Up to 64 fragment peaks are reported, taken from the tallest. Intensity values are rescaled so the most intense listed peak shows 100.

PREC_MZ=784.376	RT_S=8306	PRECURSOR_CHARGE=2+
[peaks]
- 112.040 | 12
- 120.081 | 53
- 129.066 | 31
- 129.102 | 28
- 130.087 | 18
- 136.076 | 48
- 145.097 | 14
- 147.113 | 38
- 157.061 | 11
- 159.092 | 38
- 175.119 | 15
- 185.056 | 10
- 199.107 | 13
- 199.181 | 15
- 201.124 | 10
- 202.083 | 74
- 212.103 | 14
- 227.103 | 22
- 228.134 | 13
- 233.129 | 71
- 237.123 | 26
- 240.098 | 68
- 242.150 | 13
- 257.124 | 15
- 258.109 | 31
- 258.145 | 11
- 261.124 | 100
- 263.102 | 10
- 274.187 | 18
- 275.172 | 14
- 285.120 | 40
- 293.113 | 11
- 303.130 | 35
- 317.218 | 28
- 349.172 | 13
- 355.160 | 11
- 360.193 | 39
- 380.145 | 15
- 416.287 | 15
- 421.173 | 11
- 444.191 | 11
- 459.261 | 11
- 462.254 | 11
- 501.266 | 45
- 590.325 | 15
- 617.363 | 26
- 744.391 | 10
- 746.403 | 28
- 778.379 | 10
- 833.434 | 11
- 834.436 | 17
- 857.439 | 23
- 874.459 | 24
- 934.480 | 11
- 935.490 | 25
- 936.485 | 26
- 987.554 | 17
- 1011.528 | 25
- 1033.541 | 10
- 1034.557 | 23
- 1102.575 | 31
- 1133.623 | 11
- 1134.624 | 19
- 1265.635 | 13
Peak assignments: y1 = 147.113, y3 = 317.218, y4 = 416.287, y6 = 617.363, y7 = 746.403, y8 = 874.459, y9 = 987.554, y10 = 1102.575, y11 = 1265.635, b2 = 202.083, b3 = 303.130, y1-H2O = 129.102, y1-NH3 = 130.087, y8-NH3 = 857.439, b2-NH3 = 185.056, b3-H2O = 285.120, int(TYD) = 380.145, immonium Y = 136.076
Proposed sequence: SNTYDLQESNVGLK (99%)
Calculated mass: 1566.7526 Da | Matched intensity: 34% | Bond coverage: 10 of 13 | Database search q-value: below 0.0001 | Taxon: Felis catus | Neutral mass: 1566.737 Da

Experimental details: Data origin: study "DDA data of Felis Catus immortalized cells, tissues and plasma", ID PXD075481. Species of origin: Felis catus. Sample conditions: material: brain tissue; health: healthy. The proteins were cleaved with trypsin. Fragmentation: HCD; instrument: Q Exactive HF.